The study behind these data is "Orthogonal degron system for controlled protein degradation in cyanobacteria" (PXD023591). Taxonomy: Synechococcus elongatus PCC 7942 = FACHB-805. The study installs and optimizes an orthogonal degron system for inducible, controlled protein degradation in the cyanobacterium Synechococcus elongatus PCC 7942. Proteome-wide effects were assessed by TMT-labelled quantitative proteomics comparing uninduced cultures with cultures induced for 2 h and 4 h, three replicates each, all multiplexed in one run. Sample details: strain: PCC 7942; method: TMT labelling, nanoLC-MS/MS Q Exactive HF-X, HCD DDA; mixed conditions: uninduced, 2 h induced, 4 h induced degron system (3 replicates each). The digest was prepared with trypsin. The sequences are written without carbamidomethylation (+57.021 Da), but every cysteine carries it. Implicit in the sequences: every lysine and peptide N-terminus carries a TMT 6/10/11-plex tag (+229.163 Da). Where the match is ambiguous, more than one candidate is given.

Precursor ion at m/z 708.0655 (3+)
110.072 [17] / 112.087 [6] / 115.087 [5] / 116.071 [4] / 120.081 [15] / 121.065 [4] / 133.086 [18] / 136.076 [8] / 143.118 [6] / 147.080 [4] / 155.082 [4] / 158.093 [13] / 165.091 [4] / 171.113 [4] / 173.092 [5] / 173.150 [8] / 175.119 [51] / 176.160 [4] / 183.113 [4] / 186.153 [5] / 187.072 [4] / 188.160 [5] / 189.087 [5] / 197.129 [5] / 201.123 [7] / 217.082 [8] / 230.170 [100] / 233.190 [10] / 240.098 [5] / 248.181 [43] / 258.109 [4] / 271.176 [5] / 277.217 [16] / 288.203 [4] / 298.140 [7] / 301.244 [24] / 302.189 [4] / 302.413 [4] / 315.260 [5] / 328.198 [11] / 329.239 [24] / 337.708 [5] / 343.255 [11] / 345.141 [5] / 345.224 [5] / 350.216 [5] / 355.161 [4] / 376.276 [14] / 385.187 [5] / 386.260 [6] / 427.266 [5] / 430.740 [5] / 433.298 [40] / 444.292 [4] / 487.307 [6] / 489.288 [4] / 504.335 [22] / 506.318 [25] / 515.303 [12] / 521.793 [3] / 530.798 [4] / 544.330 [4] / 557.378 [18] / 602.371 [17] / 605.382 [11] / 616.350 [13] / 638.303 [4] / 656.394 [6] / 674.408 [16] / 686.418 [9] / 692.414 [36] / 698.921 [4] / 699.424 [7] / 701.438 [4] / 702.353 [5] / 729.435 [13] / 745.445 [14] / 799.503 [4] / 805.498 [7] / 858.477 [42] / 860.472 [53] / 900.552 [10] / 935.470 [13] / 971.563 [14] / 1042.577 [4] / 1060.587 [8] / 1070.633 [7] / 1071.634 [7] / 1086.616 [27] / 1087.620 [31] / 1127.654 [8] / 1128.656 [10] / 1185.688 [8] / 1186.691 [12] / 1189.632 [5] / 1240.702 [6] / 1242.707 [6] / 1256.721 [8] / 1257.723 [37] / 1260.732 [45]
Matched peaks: tag ion at 230.170 | b6 at 860.472 | y2 at 433.298 | y5 at 692.414 | b2 at 506.318 | y3 at 504.335 | b4 at 674.408 | y1 at 376.276 | b5 at 745.445 | y4 at 605.382 | b1 at 343.255 | imm. Y at 136.076 | b8 at 1060.587 | y6 at 805.498 | y3-NH3 at 487.307 | b4-H2O at 656.394 | b9 at 1189.632 | SEQ internal at 345.141 | a1 at 315.260 | y5-H2O(2+) at 337.708 | PAAD internal at 355.161 | b8-H2O at 1042.577 | AAD internal at 258.109
Candidate: IYPAADLSEQISTAGK 0.99
Modified residues: only the fixed ones | Theoretical neutral mass: 2121.1723 Da | Precursor error: +1.1 ppm | Explained intensity: 33% | Observed mass: 2121.175 Da
Looks chimeric with: VGETIEIVGLR/2 at m/z 707.93, with y1 at 175.119 | y2 at 288.203 | y3 at 345.224 | b2 at 386.260 | y4 at 444.292 | b3 at 515.303 | y5 at 557.378 | b4 at 616.350 | y6 at 686.418 | b5 at 729.435 | y7 at 799.503 | b6 at 858.477 | y8 at 900.552 | b7 at 971.563 | b8 at 1070.633 | y10 at 1086.616 | b9 at 1127.654